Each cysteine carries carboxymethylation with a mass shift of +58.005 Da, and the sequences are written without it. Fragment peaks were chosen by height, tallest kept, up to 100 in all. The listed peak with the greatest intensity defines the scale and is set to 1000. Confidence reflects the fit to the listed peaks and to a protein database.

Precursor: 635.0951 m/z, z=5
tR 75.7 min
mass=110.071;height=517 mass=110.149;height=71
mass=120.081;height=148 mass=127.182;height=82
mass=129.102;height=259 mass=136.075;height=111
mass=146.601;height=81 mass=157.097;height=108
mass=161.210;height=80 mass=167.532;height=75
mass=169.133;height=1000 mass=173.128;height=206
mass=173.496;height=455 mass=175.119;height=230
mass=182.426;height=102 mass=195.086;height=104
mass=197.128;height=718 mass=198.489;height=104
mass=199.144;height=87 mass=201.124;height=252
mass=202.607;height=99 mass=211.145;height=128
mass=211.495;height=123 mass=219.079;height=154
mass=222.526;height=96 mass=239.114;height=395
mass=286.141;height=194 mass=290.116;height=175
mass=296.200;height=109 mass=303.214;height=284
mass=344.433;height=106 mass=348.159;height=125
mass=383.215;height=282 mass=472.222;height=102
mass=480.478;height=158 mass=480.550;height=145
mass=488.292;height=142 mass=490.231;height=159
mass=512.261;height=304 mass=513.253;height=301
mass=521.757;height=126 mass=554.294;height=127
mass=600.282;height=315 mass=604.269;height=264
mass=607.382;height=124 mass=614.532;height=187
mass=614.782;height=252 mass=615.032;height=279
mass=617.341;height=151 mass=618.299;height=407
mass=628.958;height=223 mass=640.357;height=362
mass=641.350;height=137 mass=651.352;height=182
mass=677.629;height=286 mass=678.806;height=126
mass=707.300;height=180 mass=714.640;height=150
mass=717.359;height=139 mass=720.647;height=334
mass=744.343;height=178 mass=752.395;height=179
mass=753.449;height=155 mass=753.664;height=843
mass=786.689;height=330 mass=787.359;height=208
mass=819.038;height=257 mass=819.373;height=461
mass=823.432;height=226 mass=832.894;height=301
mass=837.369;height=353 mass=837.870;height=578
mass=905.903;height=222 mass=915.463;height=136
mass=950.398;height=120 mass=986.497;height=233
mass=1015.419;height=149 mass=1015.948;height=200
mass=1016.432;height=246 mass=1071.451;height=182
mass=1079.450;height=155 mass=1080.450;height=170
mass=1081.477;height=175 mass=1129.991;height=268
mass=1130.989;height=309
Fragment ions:
m/z 175.119: y1
m/z 383.215: y3
m/z 512.261: y4
m/z 640.357: y5
m/z 753.449: y6
m/z 521.757: y8++
m/z 744.343: y12++
m/z 837.369: y14++
m/z 905.903: y15++
m/z 604.269: y15+++
m/z 1015.948: y17++
m/z 677.629: y17+++
m/z 1080.450: y18++
m/z 720.647: y18+++
m/z 1129.991: y19++
m/z 753.664: y19+++
m/z 786.689: y20+++
m/z 819.038: y21+++
m/z 201.124: b2
m/z 348.159: b3
m/z 490.231: b5
m/z 618.299: b7
m/z 717.359: b8
m/z 513.253: y8-NH3++
m/z 1071.451: y18-H2O++
m/z 472.222: b5-H2O
m/z 554.294: b7-CH4SO
m/z 600.282: b7-H2O
m/z 173.128: a2
m/z 129.102: int. GV-CO
m/z 157.097: int. GV
m/z 169.133: int. VP-CO
m/z 197.128: int. VP
m/z 199.144: int. VV
m/z 219.079: int. M[Oxidation]A
m/z 286.141: int. VEG
m/z 290.116: int. M[Oxidation]AA
m/z 296.200: int. VPV
m/z 110.071: immonium H
m/z 136.075: immonium Y
m/z 819.373: y21+++ 13C
m/z 837.870: y14++ 13C
Candidate peptides:
1) SIM[Oxidation]AAAGVPVVEGYHGEDQSDQCLKEHAR - firm, 99%
Calculated monoisotopic mass: 3170.4397 Da
Backbone bonds with an ion: 18 of 28
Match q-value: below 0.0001
Organism: Homo sapiens
Measured neutral mass: 3170.439 Da
Residues the ladder does not order: S1-I2, A6-G7, G13-Y14, G16-E17, D18-D21, Q22-C23, H27-A28

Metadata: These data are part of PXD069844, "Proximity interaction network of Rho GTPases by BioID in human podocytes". This one is from Homo sapiens. Sample details: material: immortalized podocytes, streptavidin pulldown. The protein sample was treated with trypsin for digestion. Source instrument: Orbitrap Fusion.